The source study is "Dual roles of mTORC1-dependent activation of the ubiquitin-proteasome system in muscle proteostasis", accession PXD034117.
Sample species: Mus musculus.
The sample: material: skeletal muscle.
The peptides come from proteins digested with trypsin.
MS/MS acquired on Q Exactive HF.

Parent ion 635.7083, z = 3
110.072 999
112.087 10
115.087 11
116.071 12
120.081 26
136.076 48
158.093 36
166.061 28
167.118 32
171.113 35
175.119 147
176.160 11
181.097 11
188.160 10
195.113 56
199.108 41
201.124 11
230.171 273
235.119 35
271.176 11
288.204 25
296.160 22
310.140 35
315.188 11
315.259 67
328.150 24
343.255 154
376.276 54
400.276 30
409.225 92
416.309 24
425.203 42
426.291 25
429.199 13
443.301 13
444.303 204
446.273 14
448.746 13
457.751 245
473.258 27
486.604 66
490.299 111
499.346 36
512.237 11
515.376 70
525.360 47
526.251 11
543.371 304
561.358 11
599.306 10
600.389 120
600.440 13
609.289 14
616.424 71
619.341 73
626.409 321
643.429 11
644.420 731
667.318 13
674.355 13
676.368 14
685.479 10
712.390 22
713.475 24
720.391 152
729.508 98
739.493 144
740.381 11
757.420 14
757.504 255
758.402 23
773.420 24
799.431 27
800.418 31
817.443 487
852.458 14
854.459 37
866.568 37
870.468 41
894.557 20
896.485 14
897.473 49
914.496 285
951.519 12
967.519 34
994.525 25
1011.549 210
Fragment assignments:
175.119: y1
288.204: y2
490.299: y4
619.341: y5
720.391: y6
817.443: y7
409.225: y7²⁺
914.496: y8
457.751: y8²⁺
1011.549: y9
343.255: b1
444.303: b2
543.371: b3
644.420: b4
757.504: b5
894.557: b6
158.093: y1-NH3
271.176: y2-NH3
799.431: y7-H2O
800.418: y7-NH3
896.485: y8-H2O
897.473: y8-NH3
448.746: y8-H2O²⁺
994.525: y9-NH3
773.420: y14-NH3²⁺
426.291: b2-H2O
525.360: b3-H2O
626.409: b4-H2O
739.493: b5-H2O
315.259: a1
416.309: a2
515.376: a3
616.424: a4
729.508: a5
866.568: a6
167.118: int. PP-CO
171.113: int. PT-CO
181.097: int. PT-H2O
195.113: int. PP
199.108: int. PT
201.124: int. TV
235.119: int. HP
296.160: int. PPT
310.140: int. PTE-H2O
328.150: int. PTE
425.203: int. PPTE
429.199: int. PTET
526.251: int. PPTET
110.072: imm(H)
112.087: imm(R-NH3)
230.171: intact tag
Sequences that fit:
1. (tmt)-LTVTLHPPPTETTLR [near certain]
Theoretical neutral mass: 1904.0934 Da
Share of listed intensity explained: 88%
Bonds covered: 13 of 14
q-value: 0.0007
Protein match: Titin (Ttn, A2ASS6)
Position in protein: 33568-33582
Precursor neutral mass: 1904.103 Da